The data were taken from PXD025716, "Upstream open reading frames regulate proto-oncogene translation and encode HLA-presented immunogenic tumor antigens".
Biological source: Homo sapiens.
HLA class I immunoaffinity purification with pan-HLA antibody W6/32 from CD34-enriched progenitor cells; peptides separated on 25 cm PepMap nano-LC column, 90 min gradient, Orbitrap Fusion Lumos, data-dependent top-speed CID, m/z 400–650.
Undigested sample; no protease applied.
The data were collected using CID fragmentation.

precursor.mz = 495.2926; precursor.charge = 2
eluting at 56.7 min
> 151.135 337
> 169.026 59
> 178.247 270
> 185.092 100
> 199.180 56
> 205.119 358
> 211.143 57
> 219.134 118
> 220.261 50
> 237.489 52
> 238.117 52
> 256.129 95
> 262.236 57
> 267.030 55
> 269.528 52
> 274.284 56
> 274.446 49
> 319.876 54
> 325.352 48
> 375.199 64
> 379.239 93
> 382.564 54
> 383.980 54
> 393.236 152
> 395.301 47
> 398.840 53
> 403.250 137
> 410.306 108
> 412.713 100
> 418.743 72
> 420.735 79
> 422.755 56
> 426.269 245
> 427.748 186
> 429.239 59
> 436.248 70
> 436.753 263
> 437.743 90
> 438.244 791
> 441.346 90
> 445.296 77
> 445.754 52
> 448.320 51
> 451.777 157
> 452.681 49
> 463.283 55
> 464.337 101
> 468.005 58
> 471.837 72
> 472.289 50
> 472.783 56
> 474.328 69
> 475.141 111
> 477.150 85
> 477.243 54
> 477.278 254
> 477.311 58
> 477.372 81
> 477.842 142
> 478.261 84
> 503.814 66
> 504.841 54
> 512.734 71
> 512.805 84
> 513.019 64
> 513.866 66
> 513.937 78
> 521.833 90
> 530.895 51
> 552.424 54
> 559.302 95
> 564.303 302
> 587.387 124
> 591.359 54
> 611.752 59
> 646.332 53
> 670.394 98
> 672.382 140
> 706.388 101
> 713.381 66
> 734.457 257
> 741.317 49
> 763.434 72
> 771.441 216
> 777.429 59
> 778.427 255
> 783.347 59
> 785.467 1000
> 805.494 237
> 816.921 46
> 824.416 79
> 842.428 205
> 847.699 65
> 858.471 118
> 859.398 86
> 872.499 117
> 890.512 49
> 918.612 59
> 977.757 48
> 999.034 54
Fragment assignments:
mz,ion
185.092,b2
205.119,y2
238.117,b3-H2O
256.129,b3
393.236,b7²⁺
403.250,y7²⁺
427.748,b8-H2O²⁺
436.753,b8²⁺
451.777,y8²⁺
559.302,b5
587.387,y5
672.382,b6
734.457,y6
785.467,b7
805.494,y7
872.499,b8
Sequence: SPAFRILSV, 0.99
PTMs: none | Calculated mass: 988.5706 Da | Backbone bonds with an ion: 8 of 8 | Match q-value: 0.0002 | Species: Homo sapiens | Observed mass: 988.571 Da | Residues the ladder does not order: none
Probable second peptide in the scan: KPSLPFTSL (2+), giving y2 219.134, b4 426.269, y5 564.303, b6 670.394, b7 771.441, b8 858.471